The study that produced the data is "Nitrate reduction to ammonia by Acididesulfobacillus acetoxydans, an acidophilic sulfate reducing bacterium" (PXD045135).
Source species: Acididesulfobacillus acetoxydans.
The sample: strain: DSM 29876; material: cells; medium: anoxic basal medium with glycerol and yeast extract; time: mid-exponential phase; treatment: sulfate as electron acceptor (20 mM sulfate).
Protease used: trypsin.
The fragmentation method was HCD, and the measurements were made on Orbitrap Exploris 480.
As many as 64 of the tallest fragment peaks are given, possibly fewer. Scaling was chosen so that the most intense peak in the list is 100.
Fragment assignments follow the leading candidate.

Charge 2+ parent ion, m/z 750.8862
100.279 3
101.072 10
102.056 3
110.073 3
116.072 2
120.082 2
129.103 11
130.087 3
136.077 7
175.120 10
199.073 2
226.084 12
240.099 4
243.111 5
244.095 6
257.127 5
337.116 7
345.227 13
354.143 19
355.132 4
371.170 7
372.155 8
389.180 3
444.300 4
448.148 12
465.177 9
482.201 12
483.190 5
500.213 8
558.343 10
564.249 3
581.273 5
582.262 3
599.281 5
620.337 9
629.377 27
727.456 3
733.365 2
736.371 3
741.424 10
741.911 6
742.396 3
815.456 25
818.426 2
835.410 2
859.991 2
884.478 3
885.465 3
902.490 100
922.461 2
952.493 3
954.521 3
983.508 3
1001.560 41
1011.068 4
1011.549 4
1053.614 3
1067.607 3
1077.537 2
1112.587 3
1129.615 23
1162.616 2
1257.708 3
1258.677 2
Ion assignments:
- 175.120: y1
- 345.227: y3
- 444.300: y4
- 558.343: y5
- 629.377: y6
- 815.456: y7
- 902.490: y8
- 1001.560: y9
- 1129.615: y10
- 244.095: b2
- 372.155: b3
- 500.213: b4
- 599.281: b5
- 884.478: y8-18
- 885.465: y8-17
- 1112.587: y10-17
- 620.337: y11-18^2
- 226.084: b2-18
- 354.143: b3-18
- 355.132: b3-17
- 482.201: b4-18
- 483.190: b4-17
- 581.273: b5-18
- 102.056: a1
- 243.111: int. NQ
- 257.127: int. QQ
- 371.170: int. NQQ
- 101.072: immonium Q
Best candidate: ENQQVSWANVGLR
Reliability: 0.99
Modified residues: none; Elemental formula: C64H101N21O21; Error: +6.5 ppm; Cleavages seen: 10 of 12; Source protein: Recombinase (DEACI_1833, A0A8S0X4Y4); Organism: Acididesulfobacillus acetoxydans